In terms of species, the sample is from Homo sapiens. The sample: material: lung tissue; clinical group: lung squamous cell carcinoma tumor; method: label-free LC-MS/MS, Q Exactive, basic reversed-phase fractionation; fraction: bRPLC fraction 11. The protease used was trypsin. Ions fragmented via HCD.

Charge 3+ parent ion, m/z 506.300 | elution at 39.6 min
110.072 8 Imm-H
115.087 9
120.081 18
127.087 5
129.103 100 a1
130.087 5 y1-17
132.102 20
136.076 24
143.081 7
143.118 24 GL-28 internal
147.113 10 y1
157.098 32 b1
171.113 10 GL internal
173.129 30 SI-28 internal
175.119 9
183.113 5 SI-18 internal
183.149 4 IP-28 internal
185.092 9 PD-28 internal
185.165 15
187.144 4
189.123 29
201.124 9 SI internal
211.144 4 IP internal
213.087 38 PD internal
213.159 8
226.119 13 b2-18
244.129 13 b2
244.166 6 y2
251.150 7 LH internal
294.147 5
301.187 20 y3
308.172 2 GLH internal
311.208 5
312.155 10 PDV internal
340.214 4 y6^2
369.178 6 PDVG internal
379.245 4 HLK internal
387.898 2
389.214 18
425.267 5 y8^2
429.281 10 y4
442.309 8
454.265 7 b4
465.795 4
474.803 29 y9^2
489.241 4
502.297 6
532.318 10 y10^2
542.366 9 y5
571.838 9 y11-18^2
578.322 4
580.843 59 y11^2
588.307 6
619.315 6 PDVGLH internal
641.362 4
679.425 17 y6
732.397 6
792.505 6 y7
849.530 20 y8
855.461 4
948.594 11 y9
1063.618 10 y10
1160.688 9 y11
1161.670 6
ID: [Carbamyl]-ISIPDVGLHLKGPK
ID confidence: confident, 99%
Other candidates: none found
PTMs: carbamylation on the N-terminus; Chemical formula: C69H117N19O19; Share of listed intensity explained: 72%; Neutral mass: 1515.878 Da; Order not shown by the fragments: none